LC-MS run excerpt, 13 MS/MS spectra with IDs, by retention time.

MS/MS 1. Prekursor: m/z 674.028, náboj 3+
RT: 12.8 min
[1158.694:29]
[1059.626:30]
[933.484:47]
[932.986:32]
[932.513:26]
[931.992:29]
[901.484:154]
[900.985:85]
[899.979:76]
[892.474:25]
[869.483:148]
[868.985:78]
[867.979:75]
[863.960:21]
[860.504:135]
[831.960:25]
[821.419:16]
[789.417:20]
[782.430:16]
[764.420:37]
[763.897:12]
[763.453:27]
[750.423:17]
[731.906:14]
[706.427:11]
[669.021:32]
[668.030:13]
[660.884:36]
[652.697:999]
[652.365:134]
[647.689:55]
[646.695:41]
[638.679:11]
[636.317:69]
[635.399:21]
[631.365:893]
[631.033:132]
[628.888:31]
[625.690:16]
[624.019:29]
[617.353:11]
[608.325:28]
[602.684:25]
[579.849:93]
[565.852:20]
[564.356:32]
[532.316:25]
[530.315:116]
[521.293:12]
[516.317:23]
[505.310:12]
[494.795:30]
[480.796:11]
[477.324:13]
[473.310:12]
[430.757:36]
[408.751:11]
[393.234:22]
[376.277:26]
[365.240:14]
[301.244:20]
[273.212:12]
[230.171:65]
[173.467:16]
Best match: [+229.1629]-YQDM[+15.9949]VEEM[+15.9949]K[+229.1629]K[+229.1629]
Match probability: 90%
Mods: a TMT 6/10/11-plex tag on the N-terminus, oxidation on M4, oxidation on M8, a TMT 6/10/11-plex tag on K9 and a TMT 6/10/11-plex tag on K10 | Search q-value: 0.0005 | Neutral mass: 2019.062 Da
Peaks accounted for:
  376.277 y1
  505.310 y4²⁺
  393.234 b1
  521.293 b2
  636.317 b3
  473.310 y4-CH4SO²⁺
  365.240 a1
  608.325 a3
  652.697 p-CH4SO³⁺
  668.030 p-H2O³⁺
  230.171 whole tag

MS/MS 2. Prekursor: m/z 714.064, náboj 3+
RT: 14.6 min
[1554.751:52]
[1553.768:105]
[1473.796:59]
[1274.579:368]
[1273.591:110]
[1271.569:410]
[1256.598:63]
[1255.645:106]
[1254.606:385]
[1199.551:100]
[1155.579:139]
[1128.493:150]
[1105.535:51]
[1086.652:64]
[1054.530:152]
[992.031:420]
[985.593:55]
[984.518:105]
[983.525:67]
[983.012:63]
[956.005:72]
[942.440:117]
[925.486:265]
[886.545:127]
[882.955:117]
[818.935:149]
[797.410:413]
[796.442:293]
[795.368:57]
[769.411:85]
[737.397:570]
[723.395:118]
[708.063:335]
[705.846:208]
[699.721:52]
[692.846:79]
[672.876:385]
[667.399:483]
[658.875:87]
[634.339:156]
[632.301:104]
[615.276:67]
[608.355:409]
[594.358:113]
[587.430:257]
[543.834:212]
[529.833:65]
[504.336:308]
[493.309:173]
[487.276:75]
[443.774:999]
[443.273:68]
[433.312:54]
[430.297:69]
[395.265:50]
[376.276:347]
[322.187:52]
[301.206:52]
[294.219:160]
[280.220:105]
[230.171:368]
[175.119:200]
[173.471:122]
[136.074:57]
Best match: [+229.1629]-K[+229.1629]PSDVTEEEYQK[+229.1629]
Match probability: 99%
Mods: a TMT 6/10/11-plex tag on the N-terminus, a TMT 6/10/11-plex tag on K1 and a TMT 6/10/11-plex tag on K12 | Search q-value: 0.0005 | Neutral mass: 2139.170 Da
Peaks accounted for:
  376.276 y1
  504.336 y2
  667.399 y3
  796.442 y4
  925.486 y5
  1054.530 y6
  1155.579 y7
  1553.768 y11
  587.430 b1
  294.219 b1²⁺
  886.545 b4
  443.774 b4²⁺
  493.309 b5²⁺
  1086.652 b6
  543.834 b6²⁺
  608.355 b7²⁺
  672.876 b8²⁺
  1473.796 b9
  737.397 b9²⁺
  818.935 b10²⁺
  882.955 b11²⁺
  708.063 p-H2O³⁺
  136.074 Imm-Y
  230.171 whole tag
Likely co-fragmented peptide: [+229.1629]-AGEFYPGTSDR [z=2] - y1 175.119, b3 487.276, y6 632.301, b4 634.339, y7 795.368, b5 797.410, y8 942.440, y10 1128.493

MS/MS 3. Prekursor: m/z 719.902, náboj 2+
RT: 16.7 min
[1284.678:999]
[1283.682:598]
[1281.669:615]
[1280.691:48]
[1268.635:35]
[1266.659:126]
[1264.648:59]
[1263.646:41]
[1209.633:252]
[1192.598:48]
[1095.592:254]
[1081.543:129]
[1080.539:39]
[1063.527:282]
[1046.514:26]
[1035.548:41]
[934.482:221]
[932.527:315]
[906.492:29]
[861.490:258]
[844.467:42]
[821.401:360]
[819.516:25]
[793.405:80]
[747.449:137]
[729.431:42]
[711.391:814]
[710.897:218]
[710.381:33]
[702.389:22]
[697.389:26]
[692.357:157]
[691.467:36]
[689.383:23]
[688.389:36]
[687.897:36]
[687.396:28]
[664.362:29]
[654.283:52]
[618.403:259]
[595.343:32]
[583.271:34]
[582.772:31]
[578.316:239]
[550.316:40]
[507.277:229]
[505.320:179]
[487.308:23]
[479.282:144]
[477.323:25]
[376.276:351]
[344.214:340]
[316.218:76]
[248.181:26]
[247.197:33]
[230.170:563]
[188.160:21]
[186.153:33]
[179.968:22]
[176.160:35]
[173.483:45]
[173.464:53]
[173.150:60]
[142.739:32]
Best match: [+229.1629]-NYANELEK[+229.1629]
Match probability: 99%
Mods: a TMT 6/10/11-plex tag on the N-terminus and a TMT 6/10/11-plex tag on K8 | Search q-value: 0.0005 | Neutral mass: 1437.789 Da
Peaks accounted for:
  376.276 y1
  505.320 y2
  618.403 y3
  747.449 y4
  861.490 y5
  932.527 y6
  1095.592 y7
  344.214 b1
  507.277 b2
  578.316 b3
  692.357 b4
  821.401 b5
  934.482 b6
  1063.527 b7
  487.308 y2-H2O
  729.431 y4-H2O
  844.467 y5-NH3
  316.218 a1
  479.282 a2
  550.316 a3
  664.362 a4
  793.405 a5
  906.492 a6
  710.897 p-H2O²⁺
  711.391 p-NH3²⁺
  230.170 whole tag

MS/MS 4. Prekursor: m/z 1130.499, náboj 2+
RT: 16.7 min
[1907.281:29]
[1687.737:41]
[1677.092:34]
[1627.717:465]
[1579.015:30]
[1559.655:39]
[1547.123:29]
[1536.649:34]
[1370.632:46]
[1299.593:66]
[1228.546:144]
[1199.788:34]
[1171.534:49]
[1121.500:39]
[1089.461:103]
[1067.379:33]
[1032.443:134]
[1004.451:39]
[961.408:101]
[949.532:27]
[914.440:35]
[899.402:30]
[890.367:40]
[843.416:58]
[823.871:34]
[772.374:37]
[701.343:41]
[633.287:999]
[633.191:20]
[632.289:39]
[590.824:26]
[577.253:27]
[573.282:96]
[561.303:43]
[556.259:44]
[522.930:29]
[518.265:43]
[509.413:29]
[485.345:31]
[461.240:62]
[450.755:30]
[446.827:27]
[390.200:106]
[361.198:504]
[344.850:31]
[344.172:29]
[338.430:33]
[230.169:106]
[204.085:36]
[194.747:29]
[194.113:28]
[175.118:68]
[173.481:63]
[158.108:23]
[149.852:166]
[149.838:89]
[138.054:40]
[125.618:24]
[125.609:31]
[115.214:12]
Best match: [+229.1629]-C[+57.0215]AGDPC[+57.0215]AAGPC[+57.0215]AAAQPDWR
Match probability: 99%
Mods: a TMT 6/10/11-plex tag on the N-terminus, carbamidomethylation on C1, carbamidomethylation on C6 and carbamidomethylation on C11 | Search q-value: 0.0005 | Neutral mass: 2258.983 Da
Peaks accounted for:
  175.118 y1
  361.198 y2
  573.282 y4
  701.343 y5
  772.374 y6
  843.416 y7
  914.440 y8
  1171.534 y10
  1228.546 y11
  1299.593 y12
  1370.632 y13
  1627.717 y15
  390.200 b1
  461.240 b2
  518.265 b3
  633.287 b4
  890.367 b6
  961.408 b7
  1032.443 b8
  1089.461 b9
  1559.655 b14
  1687.737 b15
  344.172 y2-NH3
  556.259 y4-NH3
  577.253 y10-H2O²⁺
  1004.451 a8
  1121.500 p-H2O²⁺
  230.169 whole tag

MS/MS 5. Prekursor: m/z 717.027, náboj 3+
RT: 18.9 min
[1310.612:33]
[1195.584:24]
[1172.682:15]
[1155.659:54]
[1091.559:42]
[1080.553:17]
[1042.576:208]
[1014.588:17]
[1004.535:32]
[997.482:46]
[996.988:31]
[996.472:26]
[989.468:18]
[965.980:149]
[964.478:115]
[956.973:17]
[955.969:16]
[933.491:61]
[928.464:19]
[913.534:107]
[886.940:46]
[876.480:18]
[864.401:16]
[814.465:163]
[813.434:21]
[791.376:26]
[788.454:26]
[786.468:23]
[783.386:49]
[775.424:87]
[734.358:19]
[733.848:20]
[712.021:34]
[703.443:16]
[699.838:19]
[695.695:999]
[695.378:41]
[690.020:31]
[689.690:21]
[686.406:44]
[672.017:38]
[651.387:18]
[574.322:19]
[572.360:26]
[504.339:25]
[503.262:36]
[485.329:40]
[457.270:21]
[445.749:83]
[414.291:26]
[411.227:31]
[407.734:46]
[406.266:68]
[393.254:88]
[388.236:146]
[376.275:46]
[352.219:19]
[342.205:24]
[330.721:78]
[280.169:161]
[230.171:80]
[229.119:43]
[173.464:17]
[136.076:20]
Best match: [+229.1629]-M[+15.9949]FNITYEDDDRQK[+229.1629]
Match probability: 90%
Mods: a TMT 6/10/11-plex tag on the N-terminus, oxidation on M1 and a TMT 6/10/11-plex tag on K13 | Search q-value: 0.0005 | Neutral mass: 2148.059 Da
Peaks accounted for:
  376.275 y1
  504.339 y2
  330.721 y3²⁺
  388.236 y4²⁺
  445.749 y5²⁺
  503.262 y6²⁺
  699.838 y9²⁺
  886.940 y12²⁺
  574.322 b3-CH4SO
  788.454 b5-CH4SO
  1080.553 b7-CH4SO
  1195.584 b8-CH4SO
  1310.612 b9-CH4SO
  695.695 p-CH4SO³⁺
  136.076 Imm-Y
  230.171 whole tag

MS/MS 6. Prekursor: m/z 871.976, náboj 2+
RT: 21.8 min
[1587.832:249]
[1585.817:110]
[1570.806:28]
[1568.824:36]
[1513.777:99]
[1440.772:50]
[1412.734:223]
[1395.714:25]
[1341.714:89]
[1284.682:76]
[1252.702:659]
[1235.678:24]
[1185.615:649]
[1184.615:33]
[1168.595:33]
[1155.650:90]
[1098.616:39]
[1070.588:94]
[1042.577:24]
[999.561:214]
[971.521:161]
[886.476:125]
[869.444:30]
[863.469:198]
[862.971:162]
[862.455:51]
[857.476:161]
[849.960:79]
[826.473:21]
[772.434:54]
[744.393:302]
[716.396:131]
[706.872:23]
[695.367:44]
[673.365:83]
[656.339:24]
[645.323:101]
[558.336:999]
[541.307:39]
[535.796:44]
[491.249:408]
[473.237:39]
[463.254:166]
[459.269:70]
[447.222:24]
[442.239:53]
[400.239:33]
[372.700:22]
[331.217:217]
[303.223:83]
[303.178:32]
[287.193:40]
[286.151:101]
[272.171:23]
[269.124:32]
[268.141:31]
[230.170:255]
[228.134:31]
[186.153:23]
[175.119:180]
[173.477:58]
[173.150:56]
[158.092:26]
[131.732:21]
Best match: [+229.1629]-TC[+57.0215]PGVLNVDVGVQR
Match probability: 99%
Mods: a TMT 6/10/11-plex tag on the N-terminus and carbamidomethylation on C2 | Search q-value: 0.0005 | Neutral mass: 1741.937 Da
Peaks accounted for:
  175.119 y1
  303.178 y2
  459.269 y4
  558.336 y5
  673.365 y6
  772.434 y7
  886.476 y8
  999.561 y9
  1155.650 y11
  1252.702 y12
  1412.734 y13
  706.872 y13²⁺
  331.217 b1
  491.249 b2
  645.323 b4
  744.393 b5
  857.476 b6
  971.521 b7
  1070.588 b8
  1185.615 b9
  1284.682 b10
  1341.714 b11
  1440.772 b12
  1568.824 b13
  158.092 y1-NH3
  286.151 y2-NH3
  442.239 y4-NH3
  541.307 y5-NH3
  656.339 y6-NH3
  869.444 y8-NH3
  1235.678 y12-NH3
  1395.714 y13-NH3
  473.237 b2-H2O
  1168.595 b9-NH3
  303.223 a1
  463.254 a2
  716.396 a5
  862.971 p-H2O²⁺
  863.469 p-NH3²⁺
  228.134 int LN
  230.170 whole tag

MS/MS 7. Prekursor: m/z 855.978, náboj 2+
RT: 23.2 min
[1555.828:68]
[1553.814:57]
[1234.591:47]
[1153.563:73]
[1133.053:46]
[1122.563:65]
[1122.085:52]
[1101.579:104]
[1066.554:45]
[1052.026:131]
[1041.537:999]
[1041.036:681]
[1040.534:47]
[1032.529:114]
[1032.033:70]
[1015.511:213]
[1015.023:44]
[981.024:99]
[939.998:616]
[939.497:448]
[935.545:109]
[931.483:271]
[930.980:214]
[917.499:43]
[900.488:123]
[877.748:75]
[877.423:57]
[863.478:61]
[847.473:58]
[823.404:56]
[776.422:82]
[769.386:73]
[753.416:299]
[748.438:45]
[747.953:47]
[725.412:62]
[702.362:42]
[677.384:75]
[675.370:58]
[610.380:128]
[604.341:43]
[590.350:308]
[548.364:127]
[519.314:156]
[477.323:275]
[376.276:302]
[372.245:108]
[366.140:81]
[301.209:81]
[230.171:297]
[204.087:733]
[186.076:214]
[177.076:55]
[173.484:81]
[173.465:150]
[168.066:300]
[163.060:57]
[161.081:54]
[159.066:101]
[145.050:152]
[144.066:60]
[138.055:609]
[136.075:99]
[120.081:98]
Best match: [+229.1629]-GPGYATPLDAYK[+229.1629]
Match probability: 90%
Mods: a TMT 6/10/11-plex tag on the N-terminus and a TMT 6/10/11-plex tag on K12 | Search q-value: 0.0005 | Neutral mass: 1709.941 Da
Peaks accounted for:
  376.276 y1
  610.380 y3
  725.412 y4
  935.545 y6
  604.341 b4
  675.370 b5
  776.422 b6
  1101.579 b9
  847.473 p-NH3²⁺
  136.075 Imm-Y
  230.171 whole tag

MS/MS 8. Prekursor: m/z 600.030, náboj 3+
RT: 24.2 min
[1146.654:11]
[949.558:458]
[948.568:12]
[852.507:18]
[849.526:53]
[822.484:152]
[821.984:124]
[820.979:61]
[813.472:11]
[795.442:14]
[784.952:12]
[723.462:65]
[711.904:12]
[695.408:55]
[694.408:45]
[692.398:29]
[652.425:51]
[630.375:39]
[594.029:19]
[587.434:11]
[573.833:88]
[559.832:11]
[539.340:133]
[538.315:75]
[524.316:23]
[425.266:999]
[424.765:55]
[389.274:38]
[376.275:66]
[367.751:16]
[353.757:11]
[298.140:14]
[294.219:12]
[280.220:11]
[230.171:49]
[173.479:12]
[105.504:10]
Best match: [+229.1629]-K[+229.1629]FDPEAIYK[+229.1629]
Match probability: 99%
Mods: a TMT 6/10/11-plex tag on the N-terminus, a TMT 6/10/11-plex tag on K1 and a TMT 6/10/11-plex tag on K9 | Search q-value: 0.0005 | Neutral mass: 1797.068 Da
Peaks accounted for:
  376.275 y1
  539.340 y2
  652.425 y3
  723.462 y4
  852.507 y5
  949.558 y6
  587.434 b1
  294.219 b1²⁺
  367.751 b2²⁺
  849.526 b3
  425.266 b3²⁺
  538.315 b5²⁺
  1146.654 b6
  573.833 b6²⁺
  630.375 b7²⁺
  711.904 b8²⁺
  594.029 p-H2O³⁺
  298.140 int PEA
  230.171 whole tag

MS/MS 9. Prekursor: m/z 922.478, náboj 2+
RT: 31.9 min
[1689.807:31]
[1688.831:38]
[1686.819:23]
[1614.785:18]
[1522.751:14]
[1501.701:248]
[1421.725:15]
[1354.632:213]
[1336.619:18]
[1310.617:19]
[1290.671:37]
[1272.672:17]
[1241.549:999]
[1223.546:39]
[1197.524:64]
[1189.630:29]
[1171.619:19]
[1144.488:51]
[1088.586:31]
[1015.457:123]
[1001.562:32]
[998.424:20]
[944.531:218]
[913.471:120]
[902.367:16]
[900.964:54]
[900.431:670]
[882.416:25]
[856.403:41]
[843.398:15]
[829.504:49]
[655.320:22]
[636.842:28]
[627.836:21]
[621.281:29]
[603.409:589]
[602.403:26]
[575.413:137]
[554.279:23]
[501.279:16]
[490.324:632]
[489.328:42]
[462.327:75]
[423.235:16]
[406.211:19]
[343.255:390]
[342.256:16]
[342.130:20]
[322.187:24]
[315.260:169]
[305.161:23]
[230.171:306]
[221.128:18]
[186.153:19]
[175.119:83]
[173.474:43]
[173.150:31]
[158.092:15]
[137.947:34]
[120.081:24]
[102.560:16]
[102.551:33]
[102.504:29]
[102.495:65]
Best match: [+229.1629]-LFLPEDGSTTMTFR
Match probability: 99%
Mods: a TMT 6/10/11-plex tag on the N-terminus | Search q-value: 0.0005 | Neutral mass: 1842.941 Da
Peaks accounted for:
  175.119 y1
  322.187 y2
  423.235 y3
  554.279 y4
  655.320 y5
  843.398 y7
  900.431 y8
  1015.457 y9
  1144.488 y10
  1241.549 y11
  621.281 y11²⁺
  1354.632 y12
  1501.701 y13
  343.255 b1
  490.324 b2
  603.409 b3
  829.504 b5
  944.531 b6
  1001.562 b7
  1088.586 b8
  1189.630 b9
  1290.671 b10
  1421.725 b11
  158.092 y1-NH3
  305.161 y2-NH3
  406.211 y3-NH3
  882.416 y8-H2O
  998.424 y9-NH3
  1223.546 y11-H2O
  1336.619 y12-H2O
  1171.619 b9-H2O
  1272.672 b10-H2O
  315.260 a1
  462.327 a2
  575.413 a3
  913.471 p-H2O²⁺
  342.130 int PED
  120.081 Imm-F
  230.171 whole tag

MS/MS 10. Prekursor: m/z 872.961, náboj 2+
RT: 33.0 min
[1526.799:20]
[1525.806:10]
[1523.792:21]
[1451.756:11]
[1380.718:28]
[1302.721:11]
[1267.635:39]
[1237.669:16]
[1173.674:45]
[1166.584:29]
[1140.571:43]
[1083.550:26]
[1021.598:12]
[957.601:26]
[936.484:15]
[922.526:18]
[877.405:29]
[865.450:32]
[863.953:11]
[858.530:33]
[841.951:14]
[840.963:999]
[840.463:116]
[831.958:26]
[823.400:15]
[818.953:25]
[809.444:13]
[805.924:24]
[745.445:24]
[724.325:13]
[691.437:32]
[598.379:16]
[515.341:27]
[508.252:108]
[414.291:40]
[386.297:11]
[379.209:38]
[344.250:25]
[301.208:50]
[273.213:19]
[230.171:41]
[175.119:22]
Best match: [+229.1629]-ALTM[+15.9949]FLVTDEGFR
Match probability: 99%
Mods: a TMT 6/10/11-plex tag on the N-terminus and oxidation on M4 | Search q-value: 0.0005 | Neutral mass: 1743.907 Da
Peaks accounted for:
  175.119 y1
  379.209 y3
  508.252 y4
  724.325 y6
  823.400 y7
  936.484 y8
  1083.550 y9
  301.208 b1
  414.291 b2
  515.341 b3
  809.444 b5
  922.526 b6
  1021.598 b7
  1237.669 b9
  1166.584 y10-CH4SO
  1267.635 y11-CH4SO
  1380.718 y12-CH4SO
  598.379 b4-CH4SO
  745.445 b5-CH4SO
  858.530 b6-CH4SO
  957.601 b7-CH4SO
  1173.674 b9-CH4SO
  1302.721 b10-CH4SO
  273.213 a1
  386.297 a2
  840.963 p-CH4SO²⁺
  863.953 p-H2O²⁺
  230.171 whole tag

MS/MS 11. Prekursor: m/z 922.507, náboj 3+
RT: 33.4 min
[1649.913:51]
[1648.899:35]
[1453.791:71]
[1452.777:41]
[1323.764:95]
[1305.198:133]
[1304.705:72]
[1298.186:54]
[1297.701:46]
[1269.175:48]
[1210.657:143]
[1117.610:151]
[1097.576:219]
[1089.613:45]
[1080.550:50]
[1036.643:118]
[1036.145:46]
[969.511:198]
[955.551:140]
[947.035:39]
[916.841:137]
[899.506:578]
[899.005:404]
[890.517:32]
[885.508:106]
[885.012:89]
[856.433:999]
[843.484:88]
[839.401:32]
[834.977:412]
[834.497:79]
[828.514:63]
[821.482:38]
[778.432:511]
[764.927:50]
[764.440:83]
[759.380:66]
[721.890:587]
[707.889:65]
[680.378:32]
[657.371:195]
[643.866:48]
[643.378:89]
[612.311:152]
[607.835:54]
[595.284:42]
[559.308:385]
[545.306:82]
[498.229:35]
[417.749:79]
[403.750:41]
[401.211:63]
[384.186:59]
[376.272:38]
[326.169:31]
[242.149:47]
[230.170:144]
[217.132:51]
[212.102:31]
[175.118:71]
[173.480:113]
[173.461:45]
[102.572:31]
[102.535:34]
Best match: [+229.1629]-SC[+57.0215]K[+229.1629]PGEPVELLQLPFPNPER
Match probability: 99%
Mods: a TMT 6/10/11-plex tag on the N-terminus, carbamidomethylation on C2 and a TMT 6/10/11-plex tag on K3 | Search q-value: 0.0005 | Neutral mass: 2764.499 Da
Peaks accounted for:
  175.118 y1
  401.211 y3
  612.311 y5
  759.380 y6
  856.433 y7
  969.511 y8
  1097.576 y9
  1210.657 y10
  1452.777 y12
  1648.899 y14
  834.497 b3
  417.749 b3²⁺
  1117.610 b6
  559.308 b6²⁺
  607.835 b7²⁺
  657.371 b8²⁺
  721.890 b9²⁺
  778.432 b10²⁺
  834.977 b11²⁺
  899.005 b12²⁺
  955.551 b13²⁺
  384.186 y3-NH3
  498.229 y4-NH3
  595.284 y5-NH3
  839.401 y7-NH3
  1080.550 y9-NH3
  947.035 b13-NH3²⁺
  1089.613 a6
  916.841 p-NH3³⁺
  212.102 int PN
  242.149 int LQ
  326.169 int EPV
  230.170 whole tag
  899.506 b12²⁺ iso1
  1453.791 y12 iso1
  1649.913 y14 iso1

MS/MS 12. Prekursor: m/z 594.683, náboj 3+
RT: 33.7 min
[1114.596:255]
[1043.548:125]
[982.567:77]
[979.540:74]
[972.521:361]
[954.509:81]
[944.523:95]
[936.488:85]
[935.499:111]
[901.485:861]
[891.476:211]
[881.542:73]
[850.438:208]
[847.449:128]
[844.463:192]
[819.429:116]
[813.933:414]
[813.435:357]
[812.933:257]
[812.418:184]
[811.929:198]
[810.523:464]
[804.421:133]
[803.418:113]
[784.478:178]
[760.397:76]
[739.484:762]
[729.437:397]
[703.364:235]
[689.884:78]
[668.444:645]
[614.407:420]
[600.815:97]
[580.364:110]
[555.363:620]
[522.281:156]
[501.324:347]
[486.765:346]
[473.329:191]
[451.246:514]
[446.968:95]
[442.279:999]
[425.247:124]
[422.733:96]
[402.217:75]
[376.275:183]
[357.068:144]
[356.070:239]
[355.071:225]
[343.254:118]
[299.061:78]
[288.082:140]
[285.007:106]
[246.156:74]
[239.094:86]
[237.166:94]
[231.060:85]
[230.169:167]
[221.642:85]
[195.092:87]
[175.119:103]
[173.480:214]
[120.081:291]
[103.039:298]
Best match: [+229.1629]-LSALDDGAAALLPVAR
Match probability: 99%
Mods: a TMT 6/10/11-plex tag on the N-terminus | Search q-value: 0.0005 | Neutral mass: 1781.027 Da
Peaks accounted for:
  175.119 y1
  246.156 y2
  442.279 y4
  221.642 y4²⁺
  555.363 y5
  668.444 y6
  739.484 y7
  810.523 y8
  343.254 b1
  501.324 b3
  614.407 b4
  729.437 b5
  844.463 b6
  901.485 b7
  972.521 b8
  1043.548 b9
  1114.596 b10
  425.247 y4-NH3
  954.509 b8-H2O
  473.329 a3
  944.523 a8
  231.060 int DD
  288.082 int DDG
  230.169 whole tag

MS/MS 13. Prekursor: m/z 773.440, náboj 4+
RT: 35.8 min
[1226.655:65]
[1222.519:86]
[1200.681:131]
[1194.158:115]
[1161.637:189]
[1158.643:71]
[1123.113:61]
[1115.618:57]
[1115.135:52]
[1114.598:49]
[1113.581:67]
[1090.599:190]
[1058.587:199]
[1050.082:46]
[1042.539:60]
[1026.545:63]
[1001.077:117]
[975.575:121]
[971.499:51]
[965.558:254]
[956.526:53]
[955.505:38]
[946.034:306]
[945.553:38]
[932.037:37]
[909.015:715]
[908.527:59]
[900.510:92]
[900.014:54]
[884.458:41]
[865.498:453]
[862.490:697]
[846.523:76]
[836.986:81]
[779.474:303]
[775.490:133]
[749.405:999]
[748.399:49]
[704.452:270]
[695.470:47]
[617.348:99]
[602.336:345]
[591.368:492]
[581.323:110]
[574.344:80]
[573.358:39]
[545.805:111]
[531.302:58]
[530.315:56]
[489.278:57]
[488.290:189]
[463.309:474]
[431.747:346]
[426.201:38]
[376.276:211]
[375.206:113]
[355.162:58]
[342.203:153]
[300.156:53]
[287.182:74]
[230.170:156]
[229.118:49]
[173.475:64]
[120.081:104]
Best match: [+229.1629]-EATAFLLDALSGDK[+229.1629]PEQAALQSK[+229.1629]
Match probability: 99%
Mods: a TMT 6/10/11-plex tag on the N-terminus, a TMT 6/10/11-plex tag on K14 and a TMT 6/10/11-plex tag on K23 | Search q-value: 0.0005 | Neutral mass: 3089.731 Da
Peaks accounted for:
  376.276 y1
  463.309 y2
  591.368 y3
  704.452 y4
  775.490 y5
  846.523 y6
  1200.681 y9
  779.474 y10²⁺
  836.986 y11²⁺
  865.498 y12²⁺
  909.015 y13²⁺
  965.558 y14²⁺
  1001.077 y15²⁺
  1058.587 y16²⁺
  1115.135 y17²⁺
  531.302 b3
  602.336 b4
  749.405 b5
  862.490 b6
  975.575 b7
  1090.599 b8
  1161.637 b9
  946.034 b14²⁺
  1123.113 b17²⁺
  1194.158 b19²⁺
  573.358 y3-H2O
  574.344 y3-NH3
  287.182 y3-H2O²⁺
  900.014 y13-H2O²⁺
  1050.082 b16-H2O²⁺
  1114.598 b17-NH3²⁺
  229.118 int LD
  300.156 int LDA
  342.203 int LLD
  355.162 int PEQ
  426.201 int PEQA
  530.315 int GDK[+229.1629]
  617.348 int SGDK[+229.1629]
  120.081 Imm-F
  230.170 whole tag
  900.510 y13-H2O²⁺ iso1

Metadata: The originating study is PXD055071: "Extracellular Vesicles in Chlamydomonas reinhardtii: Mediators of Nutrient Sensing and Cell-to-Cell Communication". The sample comes from Chlamydomonas reinhardtii. Experimental condition: material: extracellular vesicles from culture medium. Protease: trypsin. Acquired on Orbitrap Fusion with HCD.